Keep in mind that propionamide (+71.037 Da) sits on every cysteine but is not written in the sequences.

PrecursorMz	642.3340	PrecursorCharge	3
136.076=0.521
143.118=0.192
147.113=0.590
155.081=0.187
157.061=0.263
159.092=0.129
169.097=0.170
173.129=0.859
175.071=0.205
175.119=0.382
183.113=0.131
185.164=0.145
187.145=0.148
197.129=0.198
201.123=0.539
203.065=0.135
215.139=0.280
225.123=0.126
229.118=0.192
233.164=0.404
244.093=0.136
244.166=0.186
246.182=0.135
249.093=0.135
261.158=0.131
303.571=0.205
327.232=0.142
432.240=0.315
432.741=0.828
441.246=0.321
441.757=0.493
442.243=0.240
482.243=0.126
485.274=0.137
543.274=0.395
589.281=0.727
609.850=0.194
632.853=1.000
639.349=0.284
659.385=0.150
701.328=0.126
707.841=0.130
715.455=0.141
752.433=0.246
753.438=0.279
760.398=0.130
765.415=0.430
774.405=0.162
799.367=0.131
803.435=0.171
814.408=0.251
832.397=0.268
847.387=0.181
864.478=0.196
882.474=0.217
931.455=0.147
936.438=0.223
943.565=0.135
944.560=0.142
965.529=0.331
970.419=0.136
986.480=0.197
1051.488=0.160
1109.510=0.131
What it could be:
1. M[Oxidation]TDLLAEGITVVENIYK, very likely
PTMs: oxidation on M1 | Chemical formula: C85H141N19O29S | Precursor mass error: -3.2 ppm | Share of listed intensity explained: 25% | Source protein: Syntaxin-binding protein 3 (STXBP3, A3KMZ0) | Taxon: Bos taurus | Measured neutral mass: 1923.980 Da
Labelled peaks:
- imm. Y, 136.076
- y1, 147.113
- b2, 249.093
- y7^2, 432.741
- y11^2, 632.853
- y6, 765.415
- b8, 847.387
- y7, 864.478
- y8, 965.529

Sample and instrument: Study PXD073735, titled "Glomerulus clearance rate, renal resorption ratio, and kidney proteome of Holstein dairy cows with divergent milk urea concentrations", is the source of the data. Species of origin: Bos taurus. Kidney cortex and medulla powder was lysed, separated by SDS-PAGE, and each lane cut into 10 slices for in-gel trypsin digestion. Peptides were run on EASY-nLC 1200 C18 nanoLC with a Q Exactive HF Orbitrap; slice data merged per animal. Recorded for this sample: strain: German Holstein; material: kidney cortex and medulla; medium: total mixed ration, 15% crude protein. Digestion protease: trypsin. The spectra were recorded on Q Exactive HF.